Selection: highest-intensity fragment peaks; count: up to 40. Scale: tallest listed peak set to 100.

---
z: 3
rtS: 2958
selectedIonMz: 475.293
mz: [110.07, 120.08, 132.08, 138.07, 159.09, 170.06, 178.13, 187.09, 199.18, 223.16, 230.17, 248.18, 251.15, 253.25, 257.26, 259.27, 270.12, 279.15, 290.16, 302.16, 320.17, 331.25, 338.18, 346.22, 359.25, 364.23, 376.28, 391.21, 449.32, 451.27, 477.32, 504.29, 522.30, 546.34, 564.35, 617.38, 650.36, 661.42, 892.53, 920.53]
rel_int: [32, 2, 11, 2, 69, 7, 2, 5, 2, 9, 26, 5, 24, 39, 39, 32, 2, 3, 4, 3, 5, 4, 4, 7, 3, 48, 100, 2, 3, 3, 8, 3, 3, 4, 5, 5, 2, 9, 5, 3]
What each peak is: 376.28 = y1, 661.42 = y3, 364.23 = b3, 477.32 = b4, 564.35 = b5, 359.25 = y1-NH3, 522.30 = y7-NH3 2+, 346.22 = b3-H2O, 546.34 = b5-H2O, 617.38 = b6-H2O, 199.18 = a2, 449.32 = a4, 223.16 = internal LH-CO, 251.15 = internal LH, 320.17 = internal HLS-H2O, 338.18 = internal HLS, 451.27 = internal LHLS, 110.07 = H immonium, 159.09 = W immonium, 230.17 = whole tag
Hits: {"LLHLSAQWVK(+229.16)": "high, 98%"}
Mods: a TMT 6/10/11-plex tag on K10; Theoretical neutral mass: 1422.8550 Da; Matched intensity: 67%; Bond coverage: 5 of 9; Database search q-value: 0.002; Neutral mass: 1422.857 Da

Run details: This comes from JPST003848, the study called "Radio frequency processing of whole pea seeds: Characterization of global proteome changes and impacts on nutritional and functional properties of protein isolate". Material from Lathyrus oleraceus subsp. oleraceus was analysed. Recorded for this sample: material: seed protein isolate. Digestion protease: trypsin. MS instrument: Q Exactive.